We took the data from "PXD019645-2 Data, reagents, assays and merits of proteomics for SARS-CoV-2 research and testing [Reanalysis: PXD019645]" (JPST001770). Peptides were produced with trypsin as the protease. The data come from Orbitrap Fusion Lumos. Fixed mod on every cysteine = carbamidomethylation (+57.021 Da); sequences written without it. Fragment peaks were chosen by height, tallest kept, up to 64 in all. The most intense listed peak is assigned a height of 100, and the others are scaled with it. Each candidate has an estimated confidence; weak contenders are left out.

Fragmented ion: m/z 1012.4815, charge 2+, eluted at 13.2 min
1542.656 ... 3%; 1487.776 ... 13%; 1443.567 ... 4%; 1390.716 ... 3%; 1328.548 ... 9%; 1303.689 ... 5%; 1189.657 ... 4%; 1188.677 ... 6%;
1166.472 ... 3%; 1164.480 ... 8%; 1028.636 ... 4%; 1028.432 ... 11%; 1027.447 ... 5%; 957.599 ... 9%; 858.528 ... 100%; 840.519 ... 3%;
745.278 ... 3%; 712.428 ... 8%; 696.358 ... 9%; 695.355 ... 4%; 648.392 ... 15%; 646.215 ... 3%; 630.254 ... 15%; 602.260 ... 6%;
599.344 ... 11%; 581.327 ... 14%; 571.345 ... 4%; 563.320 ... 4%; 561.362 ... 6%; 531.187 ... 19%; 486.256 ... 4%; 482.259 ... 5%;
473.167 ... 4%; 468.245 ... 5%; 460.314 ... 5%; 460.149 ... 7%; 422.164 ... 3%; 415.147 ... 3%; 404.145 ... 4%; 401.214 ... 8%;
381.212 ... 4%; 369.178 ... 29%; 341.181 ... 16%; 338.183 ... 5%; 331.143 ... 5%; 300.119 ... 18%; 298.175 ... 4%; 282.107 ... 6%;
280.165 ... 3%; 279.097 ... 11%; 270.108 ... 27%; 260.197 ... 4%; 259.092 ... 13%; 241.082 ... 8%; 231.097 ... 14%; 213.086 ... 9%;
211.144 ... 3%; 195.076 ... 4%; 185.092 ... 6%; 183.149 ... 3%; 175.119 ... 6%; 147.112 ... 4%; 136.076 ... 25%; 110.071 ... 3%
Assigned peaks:
147.11 → y1
260.20 → y2
460.31 → y4
561.36 → y5
648.39 → y6
858.53 → y8
957.60 → y9
1028.64 → y10
1188.68 → y11
1303.69 → y12
1390.72 → y13
1487.78 → y14
259.09 → b2
840.52 → y8-18
241.08 → b2-18
404.15 → b3-18
231.10 → a2
183.15 → int(PI-28)
185.09 → int(PS)
211.14 → int(PI)
213.09 → int(DP)
279.10 → int(YD)
280.17 → int(PIS-18)
282.11 → int(DPS-18)
298.18 → int(PIS)
300.12 → int(DPS)
331.14 → int(CAV)
415.15 → int(DPSD)
460.15 → int(PSDC)
486.26 → int(PISTS)
531.19 → int(PSDCA)
630.25 → int(PSDCAV)
136.08 → immonium Y
Proposed sequence: EEYDPSDCAVPISTSLIK
Est. probability: 99%
PTMs: only the fixed ones | Calculated mass: 2022.9456 Da | Precursor mass error: +1.4 ppm | Backbone bonds with an ion: 13 of 17 | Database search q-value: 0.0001 | Measured neutral mass: 2022.948 Da | Residues the ladder does not order: Y3-D4, P11-I12, S15-L16